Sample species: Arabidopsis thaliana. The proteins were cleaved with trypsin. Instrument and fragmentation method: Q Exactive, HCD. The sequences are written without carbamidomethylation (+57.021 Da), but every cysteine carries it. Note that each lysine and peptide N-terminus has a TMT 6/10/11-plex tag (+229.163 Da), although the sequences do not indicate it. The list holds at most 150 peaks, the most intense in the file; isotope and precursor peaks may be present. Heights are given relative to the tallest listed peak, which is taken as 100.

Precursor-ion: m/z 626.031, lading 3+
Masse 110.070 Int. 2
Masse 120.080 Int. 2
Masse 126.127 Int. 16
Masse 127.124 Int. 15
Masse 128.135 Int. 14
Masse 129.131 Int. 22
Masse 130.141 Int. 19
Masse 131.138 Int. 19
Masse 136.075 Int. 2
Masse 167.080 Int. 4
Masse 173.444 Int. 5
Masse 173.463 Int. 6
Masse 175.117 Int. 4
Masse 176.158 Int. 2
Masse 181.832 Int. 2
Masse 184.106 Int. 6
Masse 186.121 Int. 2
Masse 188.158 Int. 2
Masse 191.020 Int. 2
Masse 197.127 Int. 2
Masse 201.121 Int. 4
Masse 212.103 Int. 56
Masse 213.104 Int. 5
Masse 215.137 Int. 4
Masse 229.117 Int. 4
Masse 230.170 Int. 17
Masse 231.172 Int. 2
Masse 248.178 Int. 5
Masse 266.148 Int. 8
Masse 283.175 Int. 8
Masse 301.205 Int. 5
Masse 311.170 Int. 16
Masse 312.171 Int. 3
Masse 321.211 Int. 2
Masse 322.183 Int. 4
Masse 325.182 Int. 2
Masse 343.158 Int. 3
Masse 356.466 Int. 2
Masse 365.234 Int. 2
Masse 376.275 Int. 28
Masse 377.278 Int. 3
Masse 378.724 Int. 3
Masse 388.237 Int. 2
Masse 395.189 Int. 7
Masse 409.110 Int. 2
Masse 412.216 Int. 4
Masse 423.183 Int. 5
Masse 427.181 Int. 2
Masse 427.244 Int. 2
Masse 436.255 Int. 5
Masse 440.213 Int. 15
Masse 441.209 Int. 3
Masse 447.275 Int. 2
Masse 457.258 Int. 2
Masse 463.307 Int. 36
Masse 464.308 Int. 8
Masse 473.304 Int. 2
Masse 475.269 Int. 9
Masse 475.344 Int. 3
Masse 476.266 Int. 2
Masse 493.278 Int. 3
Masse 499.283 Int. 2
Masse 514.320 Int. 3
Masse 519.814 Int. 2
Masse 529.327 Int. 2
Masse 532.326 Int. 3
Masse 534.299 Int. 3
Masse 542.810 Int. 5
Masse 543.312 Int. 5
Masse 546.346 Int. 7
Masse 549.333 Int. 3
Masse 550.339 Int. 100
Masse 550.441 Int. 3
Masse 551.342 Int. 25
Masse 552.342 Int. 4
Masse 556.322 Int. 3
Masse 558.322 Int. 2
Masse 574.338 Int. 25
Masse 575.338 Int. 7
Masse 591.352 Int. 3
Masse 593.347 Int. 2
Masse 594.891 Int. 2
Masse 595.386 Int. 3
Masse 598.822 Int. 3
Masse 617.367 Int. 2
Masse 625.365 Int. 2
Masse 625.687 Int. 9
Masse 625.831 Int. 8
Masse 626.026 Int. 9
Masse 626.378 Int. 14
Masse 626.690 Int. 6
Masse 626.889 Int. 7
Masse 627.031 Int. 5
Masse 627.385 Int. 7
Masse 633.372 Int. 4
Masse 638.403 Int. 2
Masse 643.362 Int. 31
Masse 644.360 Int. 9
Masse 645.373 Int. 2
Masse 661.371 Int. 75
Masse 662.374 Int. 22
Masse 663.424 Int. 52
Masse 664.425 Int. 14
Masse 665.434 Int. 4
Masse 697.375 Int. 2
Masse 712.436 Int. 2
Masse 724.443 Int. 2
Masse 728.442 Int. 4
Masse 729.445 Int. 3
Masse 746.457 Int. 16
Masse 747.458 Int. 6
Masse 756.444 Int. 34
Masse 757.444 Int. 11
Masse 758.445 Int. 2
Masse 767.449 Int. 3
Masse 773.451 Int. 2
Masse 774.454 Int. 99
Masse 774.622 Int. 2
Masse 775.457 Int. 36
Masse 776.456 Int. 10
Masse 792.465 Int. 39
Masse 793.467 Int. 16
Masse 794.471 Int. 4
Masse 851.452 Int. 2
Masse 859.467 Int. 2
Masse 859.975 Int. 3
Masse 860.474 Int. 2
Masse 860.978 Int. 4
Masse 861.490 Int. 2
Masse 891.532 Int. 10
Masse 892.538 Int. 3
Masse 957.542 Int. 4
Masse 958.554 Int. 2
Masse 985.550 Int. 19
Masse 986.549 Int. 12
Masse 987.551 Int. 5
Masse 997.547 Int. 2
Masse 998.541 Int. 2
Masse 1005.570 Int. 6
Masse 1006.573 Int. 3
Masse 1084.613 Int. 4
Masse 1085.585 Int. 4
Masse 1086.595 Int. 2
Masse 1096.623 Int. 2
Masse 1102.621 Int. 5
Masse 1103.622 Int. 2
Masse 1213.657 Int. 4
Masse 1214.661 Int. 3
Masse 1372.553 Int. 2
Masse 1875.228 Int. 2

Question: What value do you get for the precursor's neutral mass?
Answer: 1875.071 Da [(m/z − 1.00728) × 3].

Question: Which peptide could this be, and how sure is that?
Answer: ASSVSLPNVEISSK 0.99

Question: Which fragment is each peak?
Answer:
376.275 → y1
463.307 → y2
550.339 → y3
663.424 → y4
792.465 → y5
891.532 → y6
1005.570 → y7
1102.621 → y8
301.205 → b1
388.237 → b2
475.269 → b3
574.338 → b4
661.371 → b5
774.454 → b6
985.550 → b8
1084.613 → b9
1213.657 → b10
532.326 → y3-H2O
542.810 → y8-H2O(2+)
457.258 → b3-H2O
556.322 → b4-H2O
643.362 → b5-H2O
756.444 → b6-H2O
447.275 → a3
546.346 → a4
633.372 → a5
746.457 → a6
626.026 → parent(3+)
184.106 → int(PN-CO)
201.121 → int(SL)
212.103 → int(PN)
229.117 → int(VE)
311.170 → int(PNV)
343.158 → int(NVE)
412.216 → int(SLPN)
440.213 → int(PNVE)
230.170 → intact tag
126.127 → reporter ion
127.124 → reporter ion
128.135 → reporter ion
129.131 → reporter ion
130.141 → reporter ion
131.138 → reporter ion
213.104 → int(PN) iso1
231.172 → intact tag iso1
312.171 → int(PNV) iso1
377.278 → y1 iso1
464.308 → y2 iso1
543.312 → y8-H2O(2+) iso1
551.342 → y3 iso1
552.342 → y3 iso2
575.338 → b4 iso1
644.360 → b5-H2O iso1
662.374 → b5 iso1
664.425 → y4 iso1
665.434 → y4 iso2
747.458 → a6 iso1
757.444 → b6-H2O iso1
758.445 → b6-H2O iso2
775.457 → b6 iso1
776.456 → b6 iso2
793.467 → y5 iso1
794.471 → y5 iso2
892.538 → y6 iso1
986.549 → b8 iso1
987.551 → b8 iso2
1006.573 → y7 iso1
1103.622 → y8 iso1
1214.661 → b10 iso1

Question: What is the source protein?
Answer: Serine hydroxymethyltransferase 3, chloroplastic (SHM3, Q94JQ3), residues 61 to 74 (other genes whose proteins hold it: 1).

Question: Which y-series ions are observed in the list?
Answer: y1, y2, y3, y4, y5, y6, y7 and y8.